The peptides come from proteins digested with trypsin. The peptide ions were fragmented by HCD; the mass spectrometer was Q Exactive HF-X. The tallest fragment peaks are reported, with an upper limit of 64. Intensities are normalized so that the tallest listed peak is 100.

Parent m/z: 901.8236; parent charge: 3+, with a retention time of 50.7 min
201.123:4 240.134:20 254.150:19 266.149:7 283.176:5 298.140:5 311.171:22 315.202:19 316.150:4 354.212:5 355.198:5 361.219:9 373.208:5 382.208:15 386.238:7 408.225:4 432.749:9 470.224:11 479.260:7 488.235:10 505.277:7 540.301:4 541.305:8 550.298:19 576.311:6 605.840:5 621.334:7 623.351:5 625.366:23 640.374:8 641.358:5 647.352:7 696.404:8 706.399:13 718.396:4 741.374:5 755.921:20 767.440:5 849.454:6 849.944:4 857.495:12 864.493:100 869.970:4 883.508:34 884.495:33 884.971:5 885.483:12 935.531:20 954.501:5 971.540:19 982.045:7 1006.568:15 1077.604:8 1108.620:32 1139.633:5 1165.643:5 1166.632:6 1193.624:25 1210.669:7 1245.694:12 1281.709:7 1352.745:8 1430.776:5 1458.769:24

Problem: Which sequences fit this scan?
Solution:
#1 ATVTDPGVGRPAAPPAPAAAAPAAPAAAPAK, probability 0.99

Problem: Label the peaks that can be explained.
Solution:
315.202  y3
386.238  y4
625.366  y7
696.404  y8
767.440  y9
864.493  y10
432.749  y10²⁺
935.531  y11
1006.568  y12
1077.604  y13
1245.694  y15
623.351  y15²⁺
755.921  y18²⁺
982.045  y23²⁺
1108.620  y26²⁺
373.208  b4
488.235  b5
741.374  b8
954.501  b10
1193.624  b13
1458.769  b16
849.454  b19²⁺
884.971  b20²⁺
201.123  y2-NH3
254.150  b3-H2O
355.198  b4-H2O
470.224  b5-H2O
1430.776  a16
240.134  int. PAA
266.149  int. APP
298.140  int. VTD-H2O
311.171  int. PGVG
316.150  int. VTD
382.208  int. PAAAA
408.225  int. PAPAA
479.260  int. PAPAAA
505.277  int. PAAPPA

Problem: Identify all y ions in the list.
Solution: y3, y4, y7, y8, y9, y10, y11, y12, y13, y15, y18, y23 and y26.

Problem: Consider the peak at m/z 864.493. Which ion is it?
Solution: What appears at m/z 864.493 is y10, namely the last 10 residues (PAAPAAAPAK), charge 1+.

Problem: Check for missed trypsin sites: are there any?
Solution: Zero.

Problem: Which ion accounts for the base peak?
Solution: m/z 864.493: y10, the last 10 residues (PAAPAAAPAK), charge 1+.